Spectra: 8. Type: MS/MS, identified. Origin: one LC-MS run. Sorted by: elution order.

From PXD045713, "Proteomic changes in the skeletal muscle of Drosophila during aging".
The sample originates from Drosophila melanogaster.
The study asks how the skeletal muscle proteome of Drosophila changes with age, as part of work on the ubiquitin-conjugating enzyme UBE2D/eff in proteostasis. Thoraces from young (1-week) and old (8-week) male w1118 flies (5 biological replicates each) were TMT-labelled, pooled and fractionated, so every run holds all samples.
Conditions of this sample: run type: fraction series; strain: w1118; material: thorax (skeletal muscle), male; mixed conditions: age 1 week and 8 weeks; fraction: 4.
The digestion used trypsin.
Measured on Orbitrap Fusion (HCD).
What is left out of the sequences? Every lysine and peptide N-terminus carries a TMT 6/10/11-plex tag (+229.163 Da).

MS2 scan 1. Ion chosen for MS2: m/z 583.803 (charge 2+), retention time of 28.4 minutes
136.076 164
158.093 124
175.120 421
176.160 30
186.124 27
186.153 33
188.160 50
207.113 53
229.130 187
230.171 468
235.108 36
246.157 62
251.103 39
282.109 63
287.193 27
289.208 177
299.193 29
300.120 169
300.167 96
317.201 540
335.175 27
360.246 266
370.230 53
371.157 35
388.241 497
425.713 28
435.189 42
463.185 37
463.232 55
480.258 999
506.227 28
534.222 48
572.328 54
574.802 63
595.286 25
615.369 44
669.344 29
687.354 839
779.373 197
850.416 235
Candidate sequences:
* SAPSDYAAR: 99%
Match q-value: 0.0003
Peak identities: {"136.076": "Imm-Y", "158.093": "y_1-NH3", "175.120": "y_1", "207.113": "internal YA-CO", "229.130": "y_2-NH3", "230.171": "tag ion", "235.108": "internal YA", "246.157": "y_2", "282.109": "internal PSD-H2O", "289.208": "a_1", "300.120": "internal PSD", "300.167": "y_3-NH3", "317.201": "b_1", "360.246": "a_2", "370.230": "b_2-H2O", "371.157": "internal APSD", "388.241": "b_2", "425.713": "y_8++", "463.185": "internal PSDY", "463.232": "y_4-NH3", "480.258": "y_4", "534.222": "internal PSDYA", "572.328": "b_4", "574.802": "parent-H2O++", "595.286": "y_5", "669.344": "b_5-H2O", "687.354": "b_5", "779.373": "y_7", "850.416": "b_6"}

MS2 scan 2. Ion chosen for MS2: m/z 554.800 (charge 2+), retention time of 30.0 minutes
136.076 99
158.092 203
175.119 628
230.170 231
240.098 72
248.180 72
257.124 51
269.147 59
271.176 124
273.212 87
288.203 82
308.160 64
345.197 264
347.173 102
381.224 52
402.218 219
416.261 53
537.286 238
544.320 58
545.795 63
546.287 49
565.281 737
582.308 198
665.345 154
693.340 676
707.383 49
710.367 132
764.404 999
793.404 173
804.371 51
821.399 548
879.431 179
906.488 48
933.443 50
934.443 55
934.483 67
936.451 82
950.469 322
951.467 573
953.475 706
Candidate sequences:
* DGYQQLR: 99%
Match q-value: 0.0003
Peak identities: {"136.076": "Imm-Y", "158.092": "y_1-NH3", "175.119": "y_1", "230.170": "tag ion", "257.124": "internal QQ", "271.176": "y_2-NH3", "288.203": "y_2", "345.197": "b_1", "402.218": "b_2", "416.261": "y_3", "537.286": "a_3", "544.320": "y_4", "545.795": "parent-H2O++", "546.287": "parent-NH3++", "565.281": "b_3", "665.345": "a_4", "693.340": "b_4", "707.383": "y_5", "764.404": "y_6", "793.404": "a_5", "804.371": "b_5-NH3", "821.399": "b_5", "906.488": "a_6", "934.483": "b_6"}

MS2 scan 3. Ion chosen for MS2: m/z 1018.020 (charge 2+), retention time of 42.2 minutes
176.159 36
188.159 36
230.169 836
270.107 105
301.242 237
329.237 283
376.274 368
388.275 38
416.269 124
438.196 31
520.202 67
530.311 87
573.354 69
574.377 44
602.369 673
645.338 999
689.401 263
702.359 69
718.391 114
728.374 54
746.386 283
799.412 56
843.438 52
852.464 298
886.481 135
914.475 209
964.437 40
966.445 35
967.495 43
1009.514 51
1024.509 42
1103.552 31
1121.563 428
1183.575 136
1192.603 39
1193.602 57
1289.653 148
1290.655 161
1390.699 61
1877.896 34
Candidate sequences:
* VSNDTPAPGDYSPEK: 99%
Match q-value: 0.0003
Peak identities: {"230.169": "tag ion", "270.107": "internal PGD", "301.242": "a_1", "329.237": "b_1", "376.274": "y_1", "388.275": "a_2", "416.269": "b_2", "438.196": "internal PAPGD", "520.202": "internal PGDYS", "530.311": "b_3", "602.369": "y_3", "645.338": "b_4", "689.401": "y_4", "718.391": "a_5", "728.374": "b_5-H2O", "746.386": "b_5", "843.438": "b_6", "852.464": "y_5", "886.481": "a_7", "914.475": "b_7", "967.495": "y_6", "1009.514": "parent-NH3++", "1024.509": "y_7", "1103.552": "y_8-H2O", "1121.563": "y_8", "1183.575": "b_10", "1192.603": "y_9", "1193.602": "y_9 iso1", "1289.653": "y_10", "1290.655": "y_10 iso1", "1390.699": "y_11"}

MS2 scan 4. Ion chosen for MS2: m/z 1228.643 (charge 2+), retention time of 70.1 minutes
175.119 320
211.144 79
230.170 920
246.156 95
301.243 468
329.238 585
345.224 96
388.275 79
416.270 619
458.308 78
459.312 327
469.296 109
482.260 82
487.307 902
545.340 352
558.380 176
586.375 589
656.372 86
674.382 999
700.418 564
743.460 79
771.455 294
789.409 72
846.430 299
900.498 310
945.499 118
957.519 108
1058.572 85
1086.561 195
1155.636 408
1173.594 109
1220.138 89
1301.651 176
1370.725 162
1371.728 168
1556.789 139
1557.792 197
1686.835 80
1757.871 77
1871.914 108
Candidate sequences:
* VSAVNAEGESQPLVGDESIVAR: 99%
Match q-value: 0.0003
Peak identities: {"175.119": "y_1", "211.144": "internal PL", "230.170": "tag ion", "246.156": "y_2", "301.243": "a_1", "329.238": "b_1", "345.224": "y_3", "388.275": "a_2", "416.270": "b_2", "458.308": "y_4", "459.312": "a_3", "469.296": "b_3-H2O", "482.260": "internal PLVGD", "487.307": "b_3", "545.340": "y_5", "558.380": "a_4", "586.375": "b_4", "656.372": "y_6-H2O", "674.382": "y_6", "700.418": "b_5", "743.460": "a_6", "771.455": "b_6", "789.409": "y_7", "846.430": "y_8", "900.498": "b_7", "945.499": "y_9", "957.519": "b_8", "1058.572": "a_9", "1086.561": "b_9", "1155.636": "y_11", "1173.594": "b_10", "1220.138": "parent-NH3++", "1301.651": "b_11", "1370.725": "y_13", "1371.728": "y_13 iso1", "1556.789": "y_15", "1557.792": "y_15 iso1"}

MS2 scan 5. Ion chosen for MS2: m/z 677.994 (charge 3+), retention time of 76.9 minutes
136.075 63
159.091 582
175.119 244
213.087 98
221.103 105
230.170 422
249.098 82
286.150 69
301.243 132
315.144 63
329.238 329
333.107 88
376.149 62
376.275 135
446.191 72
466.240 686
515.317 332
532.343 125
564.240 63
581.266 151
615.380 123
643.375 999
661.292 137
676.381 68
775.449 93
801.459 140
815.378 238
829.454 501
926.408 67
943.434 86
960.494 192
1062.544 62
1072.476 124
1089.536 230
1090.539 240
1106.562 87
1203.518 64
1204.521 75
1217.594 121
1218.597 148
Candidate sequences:
* VWQWMEQHPDYQR: 99%
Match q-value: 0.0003
Peak identities: {"136.075": "Imm-Y", "159.091": "Imm-W", "175.119": "y_1", "213.087": "internal PD", "230.170": "tag ion", "286.150": "y_2-NH3", "301.243": "a_1", "315.144": "internal WQ", "329.238": "b_1", "376.149": "internal PDY", "466.240": "y_3", "515.317": "b_2", "564.240": "y_4-NH3", "581.266": "y_4", "615.380": "a_3", "643.375": "b_3", "661.292": "y_5-NH3", "801.459": "a_4", "815.378": "y_6", "829.454": "b_4", "926.408": "y_7-NH3", "943.434": "y_7", "960.494": "b_5", "1072.476": "y_8", "1089.536": "b_6", "1090.539": "b_6 iso1", "1203.518": "y_9", "1204.521": "y_9 iso1", "1217.594": "b_7", "1218.597": "b_7 iso1"}

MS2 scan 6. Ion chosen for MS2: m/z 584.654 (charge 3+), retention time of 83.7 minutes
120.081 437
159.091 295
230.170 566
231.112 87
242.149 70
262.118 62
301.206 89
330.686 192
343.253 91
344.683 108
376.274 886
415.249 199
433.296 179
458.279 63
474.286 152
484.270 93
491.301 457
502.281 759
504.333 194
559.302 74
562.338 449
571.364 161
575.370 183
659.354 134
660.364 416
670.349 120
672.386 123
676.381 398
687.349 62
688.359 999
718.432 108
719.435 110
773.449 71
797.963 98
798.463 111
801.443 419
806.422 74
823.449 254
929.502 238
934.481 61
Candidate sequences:
* ANSWLQFNADK: 99%
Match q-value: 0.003
Peak identities: {"120.081": "Imm-F", "159.091": "Imm-W", "230.170": "tag ion", "242.149": "internal LQ", "262.118": "internal FN", "301.206": "b_1", "376.274": "y_1", "415.249": "b_2", "474.286": "a_3", "484.270": "b_3-H2O", "491.301": "y_2", "502.281": "b_3", "562.338": "y_3", "659.354": "y_4-NH3", "660.364": "a_4", "670.349": "b_4-H2O", "676.381": "y_4", "688.359": "b_4", "773.449": "a_5", "801.443": "b_5", "806.422": "y_5-NH3", "823.449": "y_5", "929.502": "b_6", "934.481": "y_6-NH3"}

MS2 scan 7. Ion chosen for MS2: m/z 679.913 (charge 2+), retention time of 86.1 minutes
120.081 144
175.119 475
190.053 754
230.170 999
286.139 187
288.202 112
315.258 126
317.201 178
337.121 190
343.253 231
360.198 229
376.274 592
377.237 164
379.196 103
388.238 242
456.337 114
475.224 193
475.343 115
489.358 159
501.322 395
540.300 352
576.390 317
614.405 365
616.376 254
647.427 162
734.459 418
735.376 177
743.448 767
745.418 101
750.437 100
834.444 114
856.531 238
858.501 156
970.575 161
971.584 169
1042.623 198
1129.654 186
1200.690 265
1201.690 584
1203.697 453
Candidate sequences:
* SALLELNTLR: 99%
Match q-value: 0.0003
Peak identities: {"175.119": "y_1", "230.170": "tag ion", "288.202": "y_2", "317.201": "b_1", "388.238": "b_2", "501.322": "b_3", "614.405": "b_4", "616.376": "y_5", "743.448": "b_5", "745.418": "y_6", "856.531": "b_6", "858.501": "y_7", "970.575": "b_7", "971.584": "y_8", "1042.623": "y_9"}

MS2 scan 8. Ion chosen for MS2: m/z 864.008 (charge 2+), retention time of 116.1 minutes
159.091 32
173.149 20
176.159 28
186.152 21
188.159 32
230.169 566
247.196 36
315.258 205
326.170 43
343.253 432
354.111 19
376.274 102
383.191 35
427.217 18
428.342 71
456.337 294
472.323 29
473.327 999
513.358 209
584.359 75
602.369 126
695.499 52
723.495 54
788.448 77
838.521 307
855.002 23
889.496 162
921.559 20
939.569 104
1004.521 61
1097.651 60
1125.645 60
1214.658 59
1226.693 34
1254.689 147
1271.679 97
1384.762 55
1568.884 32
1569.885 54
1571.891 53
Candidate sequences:
* LLGPLDTWEPK: 99%
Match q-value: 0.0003
Peak identities: {"159.091": "Imm-W", "230.169": "tag ion", "315.258": "a_1", "326.170": "internal PLD", "343.253": "b_1", "376.274": "y_1", "383.191": "internal GPLD", "427.217": "internal PLDT", "428.342": "a_2", "456.337": "b_2", "473.327": "y_2", "513.358": "b_3", "584.359": "y_3-H2O", "602.369": "y_3", "695.499": "a_5", "723.495": "b_5", "788.448": "y_4", "838.521": "b_6", "855.002": "parent-H2O++", "889.496": "y_5", "921.559": "b_7-H2O", "939.569": "b_7", "1004.521": "y_6", "1097.651": "a_8", "1125.645": "b_8", "1214.658": "y_8", "1226.693": "a_9", "1254.689": "b_9", "1271.679": "y_9", "1384.762": "y_10"}